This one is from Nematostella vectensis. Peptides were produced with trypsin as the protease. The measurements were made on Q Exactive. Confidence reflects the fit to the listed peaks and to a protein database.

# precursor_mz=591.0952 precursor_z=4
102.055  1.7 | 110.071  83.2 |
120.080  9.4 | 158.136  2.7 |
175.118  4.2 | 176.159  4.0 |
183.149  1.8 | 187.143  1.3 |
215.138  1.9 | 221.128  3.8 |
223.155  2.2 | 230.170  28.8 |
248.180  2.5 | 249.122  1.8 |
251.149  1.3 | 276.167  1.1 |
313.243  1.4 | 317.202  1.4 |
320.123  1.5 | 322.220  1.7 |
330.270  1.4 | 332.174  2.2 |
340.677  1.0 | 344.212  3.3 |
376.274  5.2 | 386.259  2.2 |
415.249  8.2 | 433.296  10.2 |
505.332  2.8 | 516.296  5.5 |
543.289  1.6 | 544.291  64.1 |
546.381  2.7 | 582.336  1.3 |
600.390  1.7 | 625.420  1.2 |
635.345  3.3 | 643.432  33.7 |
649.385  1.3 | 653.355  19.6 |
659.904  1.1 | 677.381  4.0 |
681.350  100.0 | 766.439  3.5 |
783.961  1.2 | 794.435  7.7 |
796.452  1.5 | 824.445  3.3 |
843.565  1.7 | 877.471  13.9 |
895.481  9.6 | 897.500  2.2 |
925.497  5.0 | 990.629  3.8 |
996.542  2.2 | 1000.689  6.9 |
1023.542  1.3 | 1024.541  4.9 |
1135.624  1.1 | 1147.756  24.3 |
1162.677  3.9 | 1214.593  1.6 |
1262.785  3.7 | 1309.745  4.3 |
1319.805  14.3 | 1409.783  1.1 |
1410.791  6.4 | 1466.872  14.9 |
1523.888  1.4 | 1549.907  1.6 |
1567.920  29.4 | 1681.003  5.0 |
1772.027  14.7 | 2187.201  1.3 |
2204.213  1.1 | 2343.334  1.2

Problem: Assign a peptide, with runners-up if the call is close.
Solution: (tmt)-NAEHITFGDFK(tmt)PLGK(tmt)
Match confidence: 0.99

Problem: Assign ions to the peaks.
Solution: imm E = 102.055 | imm H = 110.071 | imm F = 120.080 | internal IT-CO = 187.143 | internal IT = 215.138 | internal TF-CO = 221.128 | internal HI-CO = 223.155 | whole tag = 230.170 | internal TF = 249.122 | internal HI = 251.149 | internal FGD = 320.123 | y4^2+ = 322.220 | b4-H2O^2+ = 332.174 | b1 = 344.212 | y1 = 376.274 | b2 = 415.249 | y2 = 433.296 | internal FK(tmt) = 505.332 | a3 = 516.296 | b3 = 544.291 | y3 = 546.381 | y4-H2O = 625.420 | y4 = 643.432 | a4 = 653.355 | internal GDFK(tmt) = 677.381 | b4 = 681.350 | a5 = 766.439 | b5 = 794.435 | b6-H2O = 877.471 | b6 = 895.481 | y5 = 1000.689 | b7-H2O = 1024.541 | y6 = 1147.756 | b9 = 1214.593 | y7 = 1262.785 | y8 = 1319.805 | y9 = 1466.872 | y10-H2O = 1549.907 | y10 = 1567.920 | y11 = 1681.003